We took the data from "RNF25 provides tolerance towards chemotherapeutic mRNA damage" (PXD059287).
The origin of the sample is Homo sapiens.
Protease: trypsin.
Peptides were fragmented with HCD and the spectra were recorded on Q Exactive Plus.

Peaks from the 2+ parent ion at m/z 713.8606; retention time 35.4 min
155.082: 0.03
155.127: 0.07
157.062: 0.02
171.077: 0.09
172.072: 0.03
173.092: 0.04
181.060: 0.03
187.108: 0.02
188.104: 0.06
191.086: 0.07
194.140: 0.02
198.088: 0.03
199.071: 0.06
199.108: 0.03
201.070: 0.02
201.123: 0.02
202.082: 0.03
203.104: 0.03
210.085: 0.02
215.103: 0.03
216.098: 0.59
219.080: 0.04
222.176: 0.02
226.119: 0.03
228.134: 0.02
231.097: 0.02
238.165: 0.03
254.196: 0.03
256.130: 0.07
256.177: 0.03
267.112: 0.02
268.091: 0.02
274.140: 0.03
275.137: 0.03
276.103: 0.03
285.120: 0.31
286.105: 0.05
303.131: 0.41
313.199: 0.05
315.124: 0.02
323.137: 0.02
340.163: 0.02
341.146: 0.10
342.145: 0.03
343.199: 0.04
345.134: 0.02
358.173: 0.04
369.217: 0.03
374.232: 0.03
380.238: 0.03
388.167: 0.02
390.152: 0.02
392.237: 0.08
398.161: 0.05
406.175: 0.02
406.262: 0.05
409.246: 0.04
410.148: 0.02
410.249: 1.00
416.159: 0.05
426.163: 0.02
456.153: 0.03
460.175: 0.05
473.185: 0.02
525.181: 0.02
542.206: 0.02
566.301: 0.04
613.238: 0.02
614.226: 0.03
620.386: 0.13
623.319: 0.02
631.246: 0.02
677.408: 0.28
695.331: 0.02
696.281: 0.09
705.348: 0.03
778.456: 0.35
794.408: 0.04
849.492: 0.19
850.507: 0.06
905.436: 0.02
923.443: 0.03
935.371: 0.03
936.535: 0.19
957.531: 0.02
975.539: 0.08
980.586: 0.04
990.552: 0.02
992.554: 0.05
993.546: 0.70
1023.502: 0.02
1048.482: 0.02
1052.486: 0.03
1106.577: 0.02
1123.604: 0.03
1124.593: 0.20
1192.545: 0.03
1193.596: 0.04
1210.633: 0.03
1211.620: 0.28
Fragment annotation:
  155.127 y1 +K[Label:13C(6)15N(2)]
  256.177 y2 +T
  313.199 y3 +G
  410.249 y4 +P
  620.386 y6 +PL
  677.408 y7 +G
  778.456 y8 +T
  849.492 y9 +A
  993.546 y11 +GS
  1124.593 y12 +M
  1211.620 y13 +S
  216.098 b2 +TN
  303.131 b3 +S
  238.165 y2-H2O
  392.237 y4-H2O
  975.539 y11-H2O
  1106.577 y12-H2O
  198.088 b2-H2O
  199.071 b2-NH3
  285.120 b3-H2O
  286.105 b3-NH3
  416.159 b4-H2O
  473.185 b5-H2O
  631.246 b7-H2O
  188.104 a2
  275.137 a3
  705.348 precursor-NH3++
  155.082 internal-GP
  173.092 internal-AT
  191.086 internal-SM-CO
  201.070 internal-SM-H2O
  202.082 internal-NS
  219.080 internal-SM
  256.130 internal-TGP
  276.103 internal-SMG
Peptide: TNSMGSATGPLPGTK[Label:13C(6)15N(2)]
Conf.: near certain, 99%
PTMs: a heavy SILAC label on K15
Elemental formula: C52[13C]6H99N15[15N]2O22S
Calculated monoisotopic mass: 1425.7013 Da
Matched intensity: 71%
Cleavages seen: 11 of 14
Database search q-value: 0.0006
Taxon: Homo sapiens
Order not shown by the fragments: T1-N2, G5-S6, P10-L11